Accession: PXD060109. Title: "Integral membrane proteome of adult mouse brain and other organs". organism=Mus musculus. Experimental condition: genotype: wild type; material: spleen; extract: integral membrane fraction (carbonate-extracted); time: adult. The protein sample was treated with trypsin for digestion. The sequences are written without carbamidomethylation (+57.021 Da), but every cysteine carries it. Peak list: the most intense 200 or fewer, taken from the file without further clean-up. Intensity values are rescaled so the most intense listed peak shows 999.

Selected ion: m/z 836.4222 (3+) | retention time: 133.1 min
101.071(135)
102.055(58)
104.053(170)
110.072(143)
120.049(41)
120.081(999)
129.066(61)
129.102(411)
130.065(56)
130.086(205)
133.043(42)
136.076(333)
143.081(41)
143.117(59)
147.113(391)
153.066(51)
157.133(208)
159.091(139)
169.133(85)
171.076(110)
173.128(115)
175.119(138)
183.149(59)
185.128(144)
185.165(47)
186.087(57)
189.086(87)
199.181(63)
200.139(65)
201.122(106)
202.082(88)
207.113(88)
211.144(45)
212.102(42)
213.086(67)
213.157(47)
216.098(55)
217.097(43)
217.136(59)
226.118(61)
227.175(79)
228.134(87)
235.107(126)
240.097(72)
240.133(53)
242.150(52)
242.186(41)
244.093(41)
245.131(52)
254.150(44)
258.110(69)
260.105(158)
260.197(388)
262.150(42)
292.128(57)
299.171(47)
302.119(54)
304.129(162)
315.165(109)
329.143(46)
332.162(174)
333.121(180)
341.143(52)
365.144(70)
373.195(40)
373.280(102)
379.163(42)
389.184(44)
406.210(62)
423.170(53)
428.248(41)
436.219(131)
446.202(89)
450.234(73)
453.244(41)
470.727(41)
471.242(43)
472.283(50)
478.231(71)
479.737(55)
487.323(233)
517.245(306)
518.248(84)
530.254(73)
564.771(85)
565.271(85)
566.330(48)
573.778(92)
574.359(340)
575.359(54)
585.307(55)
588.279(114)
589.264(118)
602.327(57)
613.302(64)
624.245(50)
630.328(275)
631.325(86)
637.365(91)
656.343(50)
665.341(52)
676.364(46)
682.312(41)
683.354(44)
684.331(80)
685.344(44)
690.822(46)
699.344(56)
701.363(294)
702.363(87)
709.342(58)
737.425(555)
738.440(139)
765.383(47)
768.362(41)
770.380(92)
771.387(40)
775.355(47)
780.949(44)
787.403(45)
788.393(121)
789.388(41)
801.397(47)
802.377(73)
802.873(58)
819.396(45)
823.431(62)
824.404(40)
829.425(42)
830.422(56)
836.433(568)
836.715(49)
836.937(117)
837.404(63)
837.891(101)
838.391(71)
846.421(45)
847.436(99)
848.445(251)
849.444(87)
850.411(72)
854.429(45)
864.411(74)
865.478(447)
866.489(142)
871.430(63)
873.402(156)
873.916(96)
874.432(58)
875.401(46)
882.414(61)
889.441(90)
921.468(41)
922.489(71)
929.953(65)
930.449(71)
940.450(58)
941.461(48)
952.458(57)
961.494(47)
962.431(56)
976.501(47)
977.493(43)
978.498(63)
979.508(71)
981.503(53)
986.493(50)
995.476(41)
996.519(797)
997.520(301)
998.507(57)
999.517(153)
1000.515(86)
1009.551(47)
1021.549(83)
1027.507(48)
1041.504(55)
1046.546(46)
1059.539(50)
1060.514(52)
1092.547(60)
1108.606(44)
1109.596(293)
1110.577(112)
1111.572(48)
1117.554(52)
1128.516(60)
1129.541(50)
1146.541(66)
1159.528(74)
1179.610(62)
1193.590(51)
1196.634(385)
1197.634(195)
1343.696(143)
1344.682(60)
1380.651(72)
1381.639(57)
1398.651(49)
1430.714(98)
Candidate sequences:
- ALM(+15.99)GQLASTSTSFSLMQYSNILK | firm, 99%
Modified residues: oxidation on M3; Formula: C109H179N27O36S2; Precursor error: +0.0 ppm; Matched intensity: 60%; Backbone bonds with an ion: 19 of 22; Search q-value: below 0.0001; From protein: Integrin alpha-D (Itgad, Q3V0T4); Residues: 184-206; Observed mass: 2506.245 Da
Annotation: 147.11: y1 +K, 260.20: y2 +L, 373.28: y3 +I, 487.32: y4 +N, 574.36: y5 +S, 737.43: y6 +Y, 865.48: y7 +Q, 996.52: y8 +M, 1109.60: y9 +L, 1196.63: y10 +S, 1343.70: y11 +F, 185.13: b2 +AL, 332.16: b3 +M(+15.99), 389.18: b4 +G, 517.25: b5 +Q, 630.33: b6 +L, 701.36: b7 +A, 788.39: b8 +S, 889.44: b9 +T, 1398.65: b14, 129.10: y1-H2O, 130.09: y1-NH3, 242.19: y2-H2O, 848.45: y7-NH3, 978.50: y8-H2O, 1179.61: y10-NH3, 801.40: y14-NH3^2, 453.24: b5-CH4SO, 566.33: b6-CH4SO, 613.30: b6-NH3, 637.37: b7-CH4SO, 683.35: b7-H2O, 684.33: b7-NH3, 770.38: b8-H2O, 871.43: b9-H2O, 1146.54: b12-H2O, 1380.65: b14-H2O, 157.13: a2, 830.42: prec-H2O^3, 171.08: ST-H2O internal, 173.13: SL-CO internal, 186.09: GQ internal, 189.09: ST internal, 199.18: IL-CO internal, 200.14: NI-CO internal, 201.12: SL internal, 202.08: SN internal, 207.11: SF-CO internal, 217.10: SF-H2O internal, 217.14: LM-CO internal, 227.18: IL internal, 228.13: NI internal, 235.11: SF internal, 242.15: QL internal, 245.13: LM internal, 260.11: MQ internal, 292.13: QY internal, 299.17: GQL internal, 315.17: SNI internal, 333.12: M(+15.99)GQ internal, 365.14: YSN internal, 379.16: QYS internal, 423.17: MQY internal, 428.25: SNIL internal, 478.23: YSNI internal, 101.07: imm(Q), 104.05: imm(M), 120.08: imm(F), 136.08: imm(Y), 518.25: b5 iso1, 575.36: y5 iso1, 702.36: b7 iso1, 771.39: b8-H2O iso1, 849.44: y7-NH3 iso1, 866.49: y7 iso1, 979.51: y8-H2O iso1, 997.52: y8 iso1, 1197.63: y10 iso1